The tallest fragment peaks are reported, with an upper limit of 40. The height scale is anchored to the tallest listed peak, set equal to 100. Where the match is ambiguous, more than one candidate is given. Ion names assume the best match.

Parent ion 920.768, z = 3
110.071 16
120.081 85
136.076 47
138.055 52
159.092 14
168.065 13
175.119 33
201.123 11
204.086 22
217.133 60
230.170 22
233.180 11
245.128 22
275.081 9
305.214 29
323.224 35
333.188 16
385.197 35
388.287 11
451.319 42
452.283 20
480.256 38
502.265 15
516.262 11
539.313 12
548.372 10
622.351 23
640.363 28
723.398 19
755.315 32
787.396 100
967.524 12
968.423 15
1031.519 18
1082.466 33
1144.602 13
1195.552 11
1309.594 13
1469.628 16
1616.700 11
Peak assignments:
120.081,imm F
175.119,y1
217.133,internal PF-CO
245.128,internal PF
275.081,internal C[+57.0215]N
305.214,tag ion
333.188,y3
452.283,b1
480.256,y4
539.313,b2
622.351,b3-H2O
640.363,b3
723.398,b4-CH4SO
755.315,y6
787.396,b4
967.524,b6-CH4SO
968.423,y8
1031.519,b6
1082.466,y9
1144.602,b7
1195.552,y10
1309.594,y11
1469.628,y12
1616.700,y13
Likeliest peptide: [+304.2071]-FSTM[+15.9949]PFLFC[+57.0215]NINNVC[+57.0215]N[+0.9840]FASR (confident)
Modified residues: a TMTpro tag on the N-terminus, oxidation on M4, carbamidomethylation on C9, carbamidomethylation on C15 and deamidation on N16
Calculated mass: 2759.2831 Da
Backbone bonds with an ion: 15 of 19
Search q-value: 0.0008
Protein match: Collagen alpha-1(IV) chain (COL4A1, P02462)
Protein positions: 1497-1516
Measured neutral mass: 2759.282 Da
Order taken from the database: P5-F6, N13-V14, C15-N16, A18-S19

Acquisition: The sample is from Homo sapiens. Enzyme: trypsin. Acquisition: HCD on Orbitrap Exploris 480.